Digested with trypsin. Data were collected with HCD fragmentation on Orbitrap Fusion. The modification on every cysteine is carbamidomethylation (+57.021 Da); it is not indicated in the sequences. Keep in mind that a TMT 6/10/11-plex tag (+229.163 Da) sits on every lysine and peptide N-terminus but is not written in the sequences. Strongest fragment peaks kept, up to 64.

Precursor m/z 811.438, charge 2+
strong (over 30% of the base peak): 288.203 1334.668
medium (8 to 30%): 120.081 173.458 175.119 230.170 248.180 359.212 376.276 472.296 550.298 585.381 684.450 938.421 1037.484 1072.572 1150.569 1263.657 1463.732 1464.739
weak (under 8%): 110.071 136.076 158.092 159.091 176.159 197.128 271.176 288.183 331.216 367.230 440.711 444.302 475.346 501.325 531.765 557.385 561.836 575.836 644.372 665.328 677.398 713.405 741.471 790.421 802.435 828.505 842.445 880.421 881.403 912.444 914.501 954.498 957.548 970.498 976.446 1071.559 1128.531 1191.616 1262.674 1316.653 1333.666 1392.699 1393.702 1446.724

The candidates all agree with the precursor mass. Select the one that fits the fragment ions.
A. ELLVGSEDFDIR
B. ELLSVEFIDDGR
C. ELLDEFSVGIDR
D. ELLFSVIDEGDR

A

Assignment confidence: 0.99
Peak labels: y2 288.203, b10 1334.668, b3 585.381, b8 1072.572, tag ion 230.170, b4 684.450, b1 359.212, y4 550.298, y1 175.119, b2 472.296, y8 938.421, y9 1037.484, imm(F) 120.081, y10 1150.569, y11 1263.657, b5 741.471, a1 331.216, b7 957.548, precursor-H2O(2+) 802.435, b10-H2O 1316.653, y2-NH3 271.176, b6 828.505, y7 881.403, a2 444.302, y5 665.328, y1-NH3 158.092, a3 557.385